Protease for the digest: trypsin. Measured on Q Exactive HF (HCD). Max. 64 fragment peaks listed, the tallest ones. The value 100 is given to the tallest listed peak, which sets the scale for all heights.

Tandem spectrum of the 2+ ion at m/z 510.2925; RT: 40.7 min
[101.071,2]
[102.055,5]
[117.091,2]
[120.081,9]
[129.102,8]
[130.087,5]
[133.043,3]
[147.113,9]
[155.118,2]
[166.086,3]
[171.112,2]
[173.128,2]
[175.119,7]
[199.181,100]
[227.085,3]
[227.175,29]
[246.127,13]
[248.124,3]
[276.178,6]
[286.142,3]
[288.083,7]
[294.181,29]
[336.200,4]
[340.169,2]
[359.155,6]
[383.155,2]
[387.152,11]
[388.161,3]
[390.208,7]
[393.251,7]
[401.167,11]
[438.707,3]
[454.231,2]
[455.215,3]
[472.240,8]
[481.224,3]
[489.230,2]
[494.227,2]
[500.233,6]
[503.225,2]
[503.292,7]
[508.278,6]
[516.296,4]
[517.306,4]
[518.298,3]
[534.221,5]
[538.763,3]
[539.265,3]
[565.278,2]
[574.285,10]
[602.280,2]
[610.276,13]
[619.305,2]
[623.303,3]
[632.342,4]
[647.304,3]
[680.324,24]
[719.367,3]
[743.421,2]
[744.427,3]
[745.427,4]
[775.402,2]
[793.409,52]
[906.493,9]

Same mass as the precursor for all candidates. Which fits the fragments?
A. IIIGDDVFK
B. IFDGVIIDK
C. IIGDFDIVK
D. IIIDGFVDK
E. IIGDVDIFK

Option A. Per candidate, the matched b and y ions number 9 for A, 2 for B, 4 for C, 6 for D and 5 for E.

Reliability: confident, 99%
Ion assignments:
199.181: a2
793.409: y7
227.175: b2
294.181: y2
680.324: y6
246.127: y4-NH3²⁺
401.167: int IGDD
387.152: int GDDV
147.113: y1
906.493: y8
120.081: immonium F
129.102: y1-H2O
393.251: y3
288.083: int GDD
508.278: y4
130.087: y1-NH3
623.303: y5
286.142: int IGD
775.402: y7-H2O
171.112: int IG